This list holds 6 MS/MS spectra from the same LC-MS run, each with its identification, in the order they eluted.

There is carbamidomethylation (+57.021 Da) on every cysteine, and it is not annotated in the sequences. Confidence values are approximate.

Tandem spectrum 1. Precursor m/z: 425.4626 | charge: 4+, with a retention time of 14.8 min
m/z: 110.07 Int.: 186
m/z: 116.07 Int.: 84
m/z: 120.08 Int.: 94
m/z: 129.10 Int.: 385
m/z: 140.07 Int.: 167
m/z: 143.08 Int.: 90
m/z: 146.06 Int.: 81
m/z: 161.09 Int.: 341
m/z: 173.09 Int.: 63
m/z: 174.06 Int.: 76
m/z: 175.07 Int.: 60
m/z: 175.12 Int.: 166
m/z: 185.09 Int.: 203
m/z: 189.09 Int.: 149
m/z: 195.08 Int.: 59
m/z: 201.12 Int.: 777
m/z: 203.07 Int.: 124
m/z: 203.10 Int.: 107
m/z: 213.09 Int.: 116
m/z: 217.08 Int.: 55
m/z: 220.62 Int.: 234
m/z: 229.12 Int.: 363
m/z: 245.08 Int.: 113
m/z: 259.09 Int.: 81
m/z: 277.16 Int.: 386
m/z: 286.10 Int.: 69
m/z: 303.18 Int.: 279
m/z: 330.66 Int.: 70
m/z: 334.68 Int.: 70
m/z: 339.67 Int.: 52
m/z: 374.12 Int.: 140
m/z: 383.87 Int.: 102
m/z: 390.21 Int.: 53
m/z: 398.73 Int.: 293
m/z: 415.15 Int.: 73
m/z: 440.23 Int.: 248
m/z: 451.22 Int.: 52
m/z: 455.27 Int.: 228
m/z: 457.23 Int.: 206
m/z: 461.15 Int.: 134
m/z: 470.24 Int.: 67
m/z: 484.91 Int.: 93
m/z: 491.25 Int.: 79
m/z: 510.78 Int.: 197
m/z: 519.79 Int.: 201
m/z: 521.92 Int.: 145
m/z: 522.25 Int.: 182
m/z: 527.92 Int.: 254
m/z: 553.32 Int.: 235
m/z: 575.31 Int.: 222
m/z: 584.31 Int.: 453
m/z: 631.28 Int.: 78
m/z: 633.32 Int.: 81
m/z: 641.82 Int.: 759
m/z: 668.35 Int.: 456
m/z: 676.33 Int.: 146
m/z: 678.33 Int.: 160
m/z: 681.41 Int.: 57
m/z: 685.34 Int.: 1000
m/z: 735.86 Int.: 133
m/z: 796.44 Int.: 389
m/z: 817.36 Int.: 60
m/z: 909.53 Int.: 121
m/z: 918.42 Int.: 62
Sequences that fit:
- VETSDEEIKDLHQR	confident, 99%
Mods: none | Explained intensity: 74% | Bond coverage: 12 of 13 | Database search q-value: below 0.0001 | From protein: Epoxide hydrolase 1 (Ephx1, Q9D379)
Peaks accounted for: Imm-H = 110.07, int(TS-CO) = 161.09, int(SD-CO) = 175.07, y1 = 175.12, int(TS) = 189.09, a2 = 201.12, int(SD) = 203.07, int(DE-CO) = 217.08, y3^2 = 220.62, b2 = 229.12, int(DE) = 245.08, int(EE) = 259.09, y4^2 = 277.16, y2 = 303.18, y5^2 = 334.68, int(DEE) = 374.12, y6-NH3^2 = 390.21, y6^2 = 398.73, y3 = 440.23, y7^2 = 455.27, y11^3 = 457.23, int(SDEE) = 461.15, y8-H2O^2 = 510.78, y8^2 = 519.79, y4 = 553.32, y9-H2O^2 = 575.31, y9^2 = 584.31, y10-NH3^2 = 633.32, y10^2 = 641.82, y5 = 668.35, y11-H2O^2 = 676.33, y11^2 = 685.34, y12^2 = 735.86, y6 = 796.44, y7 = 909.53

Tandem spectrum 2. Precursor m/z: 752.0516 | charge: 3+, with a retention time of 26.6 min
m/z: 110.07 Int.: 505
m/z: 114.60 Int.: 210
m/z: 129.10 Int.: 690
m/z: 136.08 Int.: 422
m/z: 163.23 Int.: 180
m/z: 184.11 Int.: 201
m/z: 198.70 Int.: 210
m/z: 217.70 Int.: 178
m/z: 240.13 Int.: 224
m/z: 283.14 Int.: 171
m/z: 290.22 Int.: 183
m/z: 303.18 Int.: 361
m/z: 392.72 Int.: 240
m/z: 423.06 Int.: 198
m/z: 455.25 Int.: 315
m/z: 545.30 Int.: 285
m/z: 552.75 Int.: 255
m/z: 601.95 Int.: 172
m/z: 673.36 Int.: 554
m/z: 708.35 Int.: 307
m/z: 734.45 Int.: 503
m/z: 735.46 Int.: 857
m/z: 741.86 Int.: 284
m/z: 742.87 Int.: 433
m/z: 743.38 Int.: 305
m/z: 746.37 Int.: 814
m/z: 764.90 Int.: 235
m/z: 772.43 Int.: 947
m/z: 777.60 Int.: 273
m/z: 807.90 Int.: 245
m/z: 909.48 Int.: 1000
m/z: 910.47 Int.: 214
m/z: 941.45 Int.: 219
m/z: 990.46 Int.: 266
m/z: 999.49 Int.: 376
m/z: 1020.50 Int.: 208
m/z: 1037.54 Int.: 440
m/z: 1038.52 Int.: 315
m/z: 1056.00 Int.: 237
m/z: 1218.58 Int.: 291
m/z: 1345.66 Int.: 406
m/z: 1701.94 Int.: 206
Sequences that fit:
- KQQQQEGNYLQHVQLEQR	confident, 99%
Mods: none | Explained intensity: 50% | Bond coverage: 9 of 17 | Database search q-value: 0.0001 | From protein: RanBP-type and C3HC4-type zinc finger-containing protein 1 (Rbck1, Q9WUB0)
Peaks accounted for: Imm-H = 110.07, Imm-Y = 136.08, b2-NH3 = 240.13, y2 = 303.18, y7^2 = 455.25, y4 = 545.30, b9^2 = 552.75, y5 = 673.36, b12^2 = 741.86, p-NH3^3 = 746.37, y6 = 772.43, y7 = 909.48, b8 = 941.45, y16^2 = 999.49, y8 = 1037.54, b11 = 1345.66

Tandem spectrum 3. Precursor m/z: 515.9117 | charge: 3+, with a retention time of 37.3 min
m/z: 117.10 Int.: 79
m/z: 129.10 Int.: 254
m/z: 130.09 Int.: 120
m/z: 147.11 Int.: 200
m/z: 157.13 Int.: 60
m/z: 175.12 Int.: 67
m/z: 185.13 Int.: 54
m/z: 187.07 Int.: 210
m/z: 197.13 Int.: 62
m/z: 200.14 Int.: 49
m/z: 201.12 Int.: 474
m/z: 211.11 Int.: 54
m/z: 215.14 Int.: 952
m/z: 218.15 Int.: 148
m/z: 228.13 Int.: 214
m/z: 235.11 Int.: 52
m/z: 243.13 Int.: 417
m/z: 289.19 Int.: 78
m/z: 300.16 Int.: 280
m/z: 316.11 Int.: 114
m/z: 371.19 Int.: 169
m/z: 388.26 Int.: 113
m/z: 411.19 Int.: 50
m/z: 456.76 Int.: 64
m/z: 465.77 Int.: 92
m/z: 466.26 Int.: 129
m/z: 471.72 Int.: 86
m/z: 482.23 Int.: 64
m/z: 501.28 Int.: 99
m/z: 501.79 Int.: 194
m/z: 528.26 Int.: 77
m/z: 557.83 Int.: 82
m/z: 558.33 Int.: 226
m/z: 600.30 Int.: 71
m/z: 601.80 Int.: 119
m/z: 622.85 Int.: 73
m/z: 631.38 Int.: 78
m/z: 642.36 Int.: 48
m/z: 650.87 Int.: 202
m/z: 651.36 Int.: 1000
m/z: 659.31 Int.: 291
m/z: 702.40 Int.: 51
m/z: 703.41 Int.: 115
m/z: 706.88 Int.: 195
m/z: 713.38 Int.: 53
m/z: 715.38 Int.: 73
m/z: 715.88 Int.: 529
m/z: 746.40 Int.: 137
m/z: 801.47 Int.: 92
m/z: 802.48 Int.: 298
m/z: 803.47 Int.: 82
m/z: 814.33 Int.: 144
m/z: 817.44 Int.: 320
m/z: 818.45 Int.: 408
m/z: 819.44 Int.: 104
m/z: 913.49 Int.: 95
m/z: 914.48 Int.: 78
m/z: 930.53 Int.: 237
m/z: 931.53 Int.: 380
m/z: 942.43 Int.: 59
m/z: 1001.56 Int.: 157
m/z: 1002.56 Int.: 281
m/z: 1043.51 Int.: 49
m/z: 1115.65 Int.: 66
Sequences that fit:
- DIDFLKEEEHDR	fairly confident, 90%
Mods: none | Explained intensity: 12% | Bond coverage: 6 of 11 | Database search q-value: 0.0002 | From protein: Inosine-5'-monophosphate dehydrogenase 2 (Impdh2, P24547)
Peaks accounted for: y1 = 175.12, a2 = 201.12, b2-H2O = 211.11, y7^2 = 471.72, y8^2 = 528.26, y9^2 = 601.80, y10^2 = 659.31, y6 = 814.33, y7 = 942.43
Probable second peptide in the scan: LEGELALADKDVAAK (3+), giving y1 = 147.11, y2 = 218.15, b2 = 243.13, y3 = 289.19, b3 = 300.16, y4 = 388.26, y6 = 631.38, y7 = 746.40, y8 = 817.44, y9 = 930.53

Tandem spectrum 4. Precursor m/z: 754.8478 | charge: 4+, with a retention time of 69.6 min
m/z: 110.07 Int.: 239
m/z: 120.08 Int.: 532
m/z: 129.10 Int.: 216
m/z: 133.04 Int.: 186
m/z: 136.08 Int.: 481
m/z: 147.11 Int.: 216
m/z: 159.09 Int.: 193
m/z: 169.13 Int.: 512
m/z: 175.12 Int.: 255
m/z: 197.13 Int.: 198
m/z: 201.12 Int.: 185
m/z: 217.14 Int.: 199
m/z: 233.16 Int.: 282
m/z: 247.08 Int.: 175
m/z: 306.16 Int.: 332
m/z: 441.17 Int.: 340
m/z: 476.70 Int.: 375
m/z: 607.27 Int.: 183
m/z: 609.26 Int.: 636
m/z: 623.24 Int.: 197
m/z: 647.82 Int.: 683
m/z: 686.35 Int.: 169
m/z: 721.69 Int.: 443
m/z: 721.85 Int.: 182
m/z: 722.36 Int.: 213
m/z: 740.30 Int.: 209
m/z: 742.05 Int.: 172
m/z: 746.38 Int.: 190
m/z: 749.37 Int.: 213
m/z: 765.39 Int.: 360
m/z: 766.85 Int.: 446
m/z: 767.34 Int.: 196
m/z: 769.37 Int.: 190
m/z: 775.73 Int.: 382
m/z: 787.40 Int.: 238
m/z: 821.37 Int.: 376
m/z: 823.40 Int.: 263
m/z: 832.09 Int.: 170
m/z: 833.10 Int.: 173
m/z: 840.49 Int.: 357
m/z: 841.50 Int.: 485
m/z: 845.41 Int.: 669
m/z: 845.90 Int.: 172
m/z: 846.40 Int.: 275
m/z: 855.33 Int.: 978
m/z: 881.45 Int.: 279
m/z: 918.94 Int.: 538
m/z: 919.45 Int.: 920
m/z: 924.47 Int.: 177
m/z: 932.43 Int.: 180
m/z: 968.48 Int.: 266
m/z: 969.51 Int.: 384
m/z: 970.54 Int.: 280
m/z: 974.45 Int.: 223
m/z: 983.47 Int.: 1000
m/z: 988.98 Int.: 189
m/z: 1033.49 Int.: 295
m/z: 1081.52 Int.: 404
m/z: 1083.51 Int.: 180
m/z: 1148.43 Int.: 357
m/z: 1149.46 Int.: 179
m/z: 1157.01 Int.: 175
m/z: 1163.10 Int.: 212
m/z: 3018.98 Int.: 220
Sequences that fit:
- SHTDPAMDPVEFCSEAFQRPYQYLK	fairly confident, 90%
Mods: only the fixed ones | Explained intensity: 37% | Bond coverage: 10 of 24 | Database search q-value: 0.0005 | From protein: E3 ubiquitin-protein ligase RNF213 (Rnf213, E9Q555)
Peaks accounted for: Imm-H = 110.07, Imm-F = 120.08, y1-H2O = 129.10, Imm-C(cam) = 133.04, Imm-Y = 136.08, y1 = 147.11, b4 = 441.17, b9^2 = 476.70, b6 = 609.26, b7 = 740.30, y12^2 = 765.39, y13^2 = 845.41, b8 = 855.33, y14^2 = 918.94, y15-H2O^2 = 974.45, y15^2 = 983.47, y17^2 = 1081.52

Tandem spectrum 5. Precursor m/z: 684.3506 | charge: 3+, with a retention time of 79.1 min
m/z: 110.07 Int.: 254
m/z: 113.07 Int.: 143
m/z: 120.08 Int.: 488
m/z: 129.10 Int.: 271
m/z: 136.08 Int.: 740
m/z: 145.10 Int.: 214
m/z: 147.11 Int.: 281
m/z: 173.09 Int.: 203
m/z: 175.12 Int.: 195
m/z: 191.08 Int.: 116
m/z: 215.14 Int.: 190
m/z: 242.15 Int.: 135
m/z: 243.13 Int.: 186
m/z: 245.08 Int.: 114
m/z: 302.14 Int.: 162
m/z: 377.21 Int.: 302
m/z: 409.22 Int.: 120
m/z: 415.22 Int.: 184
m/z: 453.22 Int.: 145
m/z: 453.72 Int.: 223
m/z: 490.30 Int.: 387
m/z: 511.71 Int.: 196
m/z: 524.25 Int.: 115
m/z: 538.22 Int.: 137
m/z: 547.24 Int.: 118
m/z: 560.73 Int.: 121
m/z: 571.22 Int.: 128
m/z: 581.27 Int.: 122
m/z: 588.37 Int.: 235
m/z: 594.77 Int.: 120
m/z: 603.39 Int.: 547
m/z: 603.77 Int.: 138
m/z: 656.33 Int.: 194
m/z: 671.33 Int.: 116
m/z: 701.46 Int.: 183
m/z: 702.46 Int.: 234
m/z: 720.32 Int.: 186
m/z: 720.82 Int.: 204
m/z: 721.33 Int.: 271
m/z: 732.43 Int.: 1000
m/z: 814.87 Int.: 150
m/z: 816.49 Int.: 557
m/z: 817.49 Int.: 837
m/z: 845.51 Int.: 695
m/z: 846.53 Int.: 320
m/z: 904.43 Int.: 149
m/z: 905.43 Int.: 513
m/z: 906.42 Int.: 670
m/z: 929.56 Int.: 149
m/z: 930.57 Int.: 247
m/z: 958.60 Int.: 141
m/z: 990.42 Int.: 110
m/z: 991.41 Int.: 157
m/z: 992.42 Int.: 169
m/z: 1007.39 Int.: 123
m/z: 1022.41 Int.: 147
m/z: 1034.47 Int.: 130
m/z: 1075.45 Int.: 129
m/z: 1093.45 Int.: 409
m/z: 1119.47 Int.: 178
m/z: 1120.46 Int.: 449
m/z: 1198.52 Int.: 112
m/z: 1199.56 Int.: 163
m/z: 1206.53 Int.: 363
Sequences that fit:
- SMKGTGTDEDALIEILTTR	fairly confident, 90%
Mods: none | Explained intensity: 30% | Bond coverage: 8 of 18 | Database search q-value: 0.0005 | From protein: Annexin A3 (Anxa3, O35639)
Peaks accounted for: y1 = 175.12, a2 = 191.08, y3 = 377.21, y4 = 490.30, b10^2 = 511.71, b11-H2O^2 = 538.22, y5 = 603.39, b12^2 = 603.77, y6 = 732.43, y7 = 845.51, y8 = 958.60, b10 = 1022.41, b11-H2O = 1075.45, b11 = 1093.45, b12 = 1206.53
Probable second peptide in the scan: TAELLQVANYGMGGQYEPHFDFSR (4+), giving b2 = 173.09, b3 = 302.14, y3 = 409.22, b4 = 415.22, y4 = 524.25, y7 = 905.43, y8 = 1034.47

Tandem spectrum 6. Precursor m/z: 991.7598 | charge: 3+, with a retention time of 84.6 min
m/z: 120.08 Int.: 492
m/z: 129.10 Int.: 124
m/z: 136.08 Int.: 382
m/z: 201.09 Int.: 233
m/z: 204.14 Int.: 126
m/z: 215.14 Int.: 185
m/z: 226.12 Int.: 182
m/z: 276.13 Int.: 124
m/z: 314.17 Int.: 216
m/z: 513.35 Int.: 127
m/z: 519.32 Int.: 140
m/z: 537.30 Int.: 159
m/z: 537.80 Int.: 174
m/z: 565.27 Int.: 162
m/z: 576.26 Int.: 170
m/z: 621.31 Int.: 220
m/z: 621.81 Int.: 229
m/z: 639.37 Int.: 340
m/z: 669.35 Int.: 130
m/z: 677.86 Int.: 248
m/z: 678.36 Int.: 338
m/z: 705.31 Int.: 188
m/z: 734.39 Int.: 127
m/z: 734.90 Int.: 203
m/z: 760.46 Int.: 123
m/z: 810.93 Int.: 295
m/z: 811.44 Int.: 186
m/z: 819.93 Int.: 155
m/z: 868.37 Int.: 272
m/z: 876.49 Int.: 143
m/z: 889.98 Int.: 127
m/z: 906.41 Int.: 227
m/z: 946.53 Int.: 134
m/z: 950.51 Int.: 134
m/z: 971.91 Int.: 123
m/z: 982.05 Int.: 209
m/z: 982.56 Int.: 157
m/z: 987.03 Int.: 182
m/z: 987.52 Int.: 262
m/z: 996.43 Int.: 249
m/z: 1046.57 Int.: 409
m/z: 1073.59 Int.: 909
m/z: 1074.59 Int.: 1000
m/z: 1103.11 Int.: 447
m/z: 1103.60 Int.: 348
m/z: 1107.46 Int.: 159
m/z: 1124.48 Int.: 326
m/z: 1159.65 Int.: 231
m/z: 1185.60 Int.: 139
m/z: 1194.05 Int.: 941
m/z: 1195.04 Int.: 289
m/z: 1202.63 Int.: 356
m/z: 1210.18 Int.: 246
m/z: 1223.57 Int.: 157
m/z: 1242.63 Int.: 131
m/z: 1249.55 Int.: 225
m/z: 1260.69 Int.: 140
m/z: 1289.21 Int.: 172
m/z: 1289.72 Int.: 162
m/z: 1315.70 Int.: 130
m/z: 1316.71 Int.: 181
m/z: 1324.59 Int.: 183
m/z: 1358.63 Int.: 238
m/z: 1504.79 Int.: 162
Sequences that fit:
- NSMSFSGPVEDMFGYTVQQYENEEGK	fairly confident, 90%
Mods: none | Explained intensity: 20% | Bond coverage: 8 of 25 | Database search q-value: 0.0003 | From protein: Integrin alpha-1 (Itga1, Q3V3R4)
Peaks accounted for: Imm-F = 120.08, y1-H2O = 129.10, Imm-Y = 136.08, y2 = 204.14, y5 = 576.26, y6 = 705.31, y7 = 868.37, y8 = 996.43, y9-NH3 = 1107.46, y9 = 1124.48, y21-H2O^2 = 1195.04, y10 = 1223.57, y11 = 1324.59

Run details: The sample derives from Mus musculus. Experimental condition: material: primary myoblasts; genotype: floxed control (Tnf flox); time: 2 days differentiation; extract: cytoplasmic protein fraction. Proteolysis was carried out with trypsin. The peptide ions were fragmented by HCD; the mass spectrometer was Orbitrap Exploris 480.